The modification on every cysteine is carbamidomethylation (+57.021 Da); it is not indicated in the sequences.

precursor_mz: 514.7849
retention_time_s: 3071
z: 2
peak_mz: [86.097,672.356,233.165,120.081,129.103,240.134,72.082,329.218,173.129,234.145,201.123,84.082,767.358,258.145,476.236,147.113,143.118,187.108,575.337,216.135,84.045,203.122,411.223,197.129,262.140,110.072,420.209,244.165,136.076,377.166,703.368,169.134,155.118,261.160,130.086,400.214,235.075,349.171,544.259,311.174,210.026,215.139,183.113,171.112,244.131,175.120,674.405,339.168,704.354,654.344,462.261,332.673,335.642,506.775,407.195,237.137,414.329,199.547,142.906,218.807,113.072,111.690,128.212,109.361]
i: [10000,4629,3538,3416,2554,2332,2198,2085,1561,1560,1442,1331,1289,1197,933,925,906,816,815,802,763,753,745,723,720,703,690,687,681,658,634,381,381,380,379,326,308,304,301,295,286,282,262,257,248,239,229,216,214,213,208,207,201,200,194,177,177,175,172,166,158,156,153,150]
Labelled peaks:
* 72.082 = imm(V)
* 84.082 = imm(K-NH3)
* 86.097 = imm(L/I)
* 129.103 = y1-H2O
* 130.086 = y1-NH3
* 147.113 = y1
* 169.134 = int(VP-CO)
* 173.129 = a2
* 183.113 = b2-H2O
* 197.129 = int(VP)
* 201.123 = b2
* 240.134 = b3-H2O
* 244.131 = y2-H2O
* 258.145 = b3
* 262.140 = y2
* 377.166 = y3
* 411.223 = int(PVVD)
* 476.236 = y4
* 654.344 = y6-H2O
* 672.356 = y6
Sequence: ISGVPVVDDK
Confidence: 0.99
Monoisotopic mass: 1027.5550 Da; Precursor error: +0.3 ppm; Share of listed intensity explained: 56%; Bond coverage: 7 of 9; Protein match: Inosine-5'-monophosphate dehydrogenase (guaB, P56088)

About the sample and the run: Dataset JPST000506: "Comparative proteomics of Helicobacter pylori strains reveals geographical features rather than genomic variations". Digest: trypsin.